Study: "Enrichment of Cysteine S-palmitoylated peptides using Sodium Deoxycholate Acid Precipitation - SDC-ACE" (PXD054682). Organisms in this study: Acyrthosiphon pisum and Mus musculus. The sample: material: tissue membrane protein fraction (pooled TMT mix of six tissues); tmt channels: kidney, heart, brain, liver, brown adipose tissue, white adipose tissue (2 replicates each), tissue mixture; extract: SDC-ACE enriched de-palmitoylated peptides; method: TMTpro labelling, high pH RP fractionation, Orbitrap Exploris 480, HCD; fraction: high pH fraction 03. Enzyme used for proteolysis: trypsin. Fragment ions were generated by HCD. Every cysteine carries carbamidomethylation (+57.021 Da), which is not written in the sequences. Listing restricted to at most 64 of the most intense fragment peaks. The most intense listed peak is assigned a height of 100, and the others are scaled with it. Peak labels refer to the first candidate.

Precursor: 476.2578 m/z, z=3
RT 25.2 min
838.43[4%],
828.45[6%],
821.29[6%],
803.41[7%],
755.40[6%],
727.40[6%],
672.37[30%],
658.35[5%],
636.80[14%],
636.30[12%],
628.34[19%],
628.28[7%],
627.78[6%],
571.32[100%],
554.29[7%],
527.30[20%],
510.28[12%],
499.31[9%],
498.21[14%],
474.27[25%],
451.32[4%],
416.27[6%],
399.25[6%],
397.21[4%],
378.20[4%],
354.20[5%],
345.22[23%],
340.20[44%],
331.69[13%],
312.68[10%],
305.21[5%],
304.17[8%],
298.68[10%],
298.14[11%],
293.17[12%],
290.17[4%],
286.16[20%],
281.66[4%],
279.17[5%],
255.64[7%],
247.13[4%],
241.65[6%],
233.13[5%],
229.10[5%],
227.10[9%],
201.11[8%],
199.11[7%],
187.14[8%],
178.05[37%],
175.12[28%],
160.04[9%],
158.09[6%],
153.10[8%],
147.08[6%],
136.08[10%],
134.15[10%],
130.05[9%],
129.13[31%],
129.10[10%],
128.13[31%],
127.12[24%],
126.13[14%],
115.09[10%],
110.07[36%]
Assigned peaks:
175.12,y1
345.22,y3
474.27,y4
571.32,y5
286.16,y5²⁺
672.37,y6
803.41,y7
399.25,b3
527.30,b4
312.68,b5²⁺
755.40,b6
378.20,b6²⁺
158.09,y1-NH3
554.29,y5-NH3
510.28,b4-NH3
255.64,b4-NH3²⁺
304.17,b5-NH3²⁺
838.43,b7-H2O
499.31,a4
727.40,a6
298.14,internal PEA
397.21,internal PEAV
ID: KRNQPMTPEAVR
Estimated confidence: confident
PTMs: none | Chemical formula: C59H103N21O18S | Precursor error: +0.4 ppm | Intensity explained: 41% | Cleavages seen: 8 of 11 | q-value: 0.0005 | Protein: Peroxisomal multifunctional enzyme type 2 (Hsd17b4, P51660) | Location: 259-270 | Taxon: Mus musculus | Measured neutral mass: 1425.752 Da | Order not fixed by the main ion series: K1-N3, A10-V11